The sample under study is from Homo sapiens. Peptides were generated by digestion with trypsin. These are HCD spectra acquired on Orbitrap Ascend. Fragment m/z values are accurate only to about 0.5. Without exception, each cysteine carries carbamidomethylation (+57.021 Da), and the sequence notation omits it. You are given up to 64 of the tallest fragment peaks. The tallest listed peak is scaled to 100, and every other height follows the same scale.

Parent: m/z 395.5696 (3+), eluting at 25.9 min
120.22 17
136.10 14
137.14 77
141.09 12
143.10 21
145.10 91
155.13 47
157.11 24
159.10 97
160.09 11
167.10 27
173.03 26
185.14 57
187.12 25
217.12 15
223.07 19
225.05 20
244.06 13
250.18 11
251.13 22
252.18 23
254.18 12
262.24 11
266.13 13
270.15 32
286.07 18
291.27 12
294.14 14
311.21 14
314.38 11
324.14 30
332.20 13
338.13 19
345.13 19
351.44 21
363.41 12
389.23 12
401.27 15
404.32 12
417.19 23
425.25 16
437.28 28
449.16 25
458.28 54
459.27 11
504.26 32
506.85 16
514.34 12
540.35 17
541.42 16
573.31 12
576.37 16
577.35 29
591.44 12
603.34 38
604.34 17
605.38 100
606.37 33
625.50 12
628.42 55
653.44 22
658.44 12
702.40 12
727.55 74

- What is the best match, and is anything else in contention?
  TADGIVSHLK[Label:13C(6)15N(2)]K[Label:13C(6)15N(2)], 0.99

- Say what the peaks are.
  137.14 is y1-18; 145.10 is a2; 155.13 is y1; 173.03 is b2; 270.15 is b3-18 or b6-18^2; 291.27 is y2; 345.13 is b4; 404.32 is y3; 458.28 is b5; 459.27 is b5 iso1; 506.85 is y9^2 or b10-18^2; 628.42 is y5; 727.55 is y6

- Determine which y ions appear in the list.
  y1, y2, y3, y5 and y6.

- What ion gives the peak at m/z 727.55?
  m/z 727.55 is due to y6, that is, the last 6 residues (VSHLKK), charge 1+.

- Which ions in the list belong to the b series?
  b2, b4 and b5.

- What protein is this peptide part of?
  Protein disulfide-isomerase A3 (PDIA3, P30101), residues 120 to 130.